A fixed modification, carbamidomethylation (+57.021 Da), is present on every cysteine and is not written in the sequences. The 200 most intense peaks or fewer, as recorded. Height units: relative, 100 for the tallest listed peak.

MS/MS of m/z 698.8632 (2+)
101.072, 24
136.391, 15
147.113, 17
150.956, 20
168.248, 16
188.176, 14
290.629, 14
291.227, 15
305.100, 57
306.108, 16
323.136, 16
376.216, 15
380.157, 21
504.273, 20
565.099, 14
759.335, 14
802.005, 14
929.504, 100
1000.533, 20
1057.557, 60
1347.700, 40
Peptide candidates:
- NPQGAPTNLAGTGAK [90%]
Chemical formula: C58H97N19O21
Calculated mass: 1395.7106 Da
Precursor error: +0.9 ppm
Cleavages seen: 6 of 14
Protein's organism: Sordaria macrospora
Measured neutral mass: 1395.712 Da
Residues whose order the peaks leave open: N1-Q3, P6-L9, A10-G11, T12-A14
Assignments: y1 = 147.113, y4 = 376.216, y6 = 504.273, y10 = 929.504, y11 = 1000.533, y12 = 1057.557, b3-NH3 = 323.136, b4-NH3 = 380.157, imm. Q = 101.072

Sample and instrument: Organism: Sordaria macrospora. Experimental condition: genotype: wild type; medium: SWG medium. The digest was prepared with trypsin. Measured on Q Exactive HF (HCD).